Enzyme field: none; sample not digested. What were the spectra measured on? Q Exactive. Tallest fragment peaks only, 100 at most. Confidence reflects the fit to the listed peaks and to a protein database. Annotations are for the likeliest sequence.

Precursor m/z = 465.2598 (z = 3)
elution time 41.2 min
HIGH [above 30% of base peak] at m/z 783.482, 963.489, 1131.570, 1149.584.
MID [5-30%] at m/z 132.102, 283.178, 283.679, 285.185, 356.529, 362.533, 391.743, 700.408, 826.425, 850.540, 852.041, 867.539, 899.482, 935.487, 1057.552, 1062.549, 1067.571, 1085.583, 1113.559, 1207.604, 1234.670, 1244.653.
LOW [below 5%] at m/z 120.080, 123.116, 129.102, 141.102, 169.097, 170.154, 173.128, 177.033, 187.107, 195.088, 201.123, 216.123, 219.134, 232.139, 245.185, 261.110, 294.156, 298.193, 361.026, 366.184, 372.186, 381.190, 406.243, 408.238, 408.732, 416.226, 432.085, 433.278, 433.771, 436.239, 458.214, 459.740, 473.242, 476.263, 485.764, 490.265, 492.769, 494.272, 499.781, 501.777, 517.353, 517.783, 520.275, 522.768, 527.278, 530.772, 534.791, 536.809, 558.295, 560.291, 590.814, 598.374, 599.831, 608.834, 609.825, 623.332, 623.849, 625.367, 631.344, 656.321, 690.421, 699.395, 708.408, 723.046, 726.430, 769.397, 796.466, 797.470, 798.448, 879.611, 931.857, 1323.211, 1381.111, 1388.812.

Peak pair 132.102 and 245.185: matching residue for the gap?
The peaks are 113.083 apart, matching leucine or isoleucine (L/I) with residue mass 113.084.

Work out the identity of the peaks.
b11-H2O = 1131.570, b11 = 1149.584, b9 = 963.489, b10 = 1062.549, a9 = 935.487, y1 = 132.102, b8 = 826.425, b11-CH4SO = 1085.583, b9-CH4SO = 899.482, b12-H2O = 1244.653, b6 = 656.321, y2 = 245.185, b7 = 769.397, internal VS-H2O = 169.097, y6 = 625.367, internal VS = 187.107, b4 = 458.214, internal GHVS = 381.190, b12-NH3²⁺ = 623.332, internal SL-CO = 173.128, internal SL = 201.123, internal GH = 195.088, b10-H2O²⁺ = 522.768, b9-H2O²⁺ = 473.242, internal GHV = 294.156, internal PRGP = 408.238

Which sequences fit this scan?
{"M(+15.99)PRGPTLGHVSLL": "99%"}

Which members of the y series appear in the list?
y1, y2 and y6.

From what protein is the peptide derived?
ATP-dependent zinc metalloprotease YME1L1 (YME1L1, Q96TA2), residues 622 to 634.

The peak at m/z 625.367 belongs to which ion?
The peak at m/z 625.367 is assigned to y6, which represents the last 6 residues (GHVSLL), charge 1+.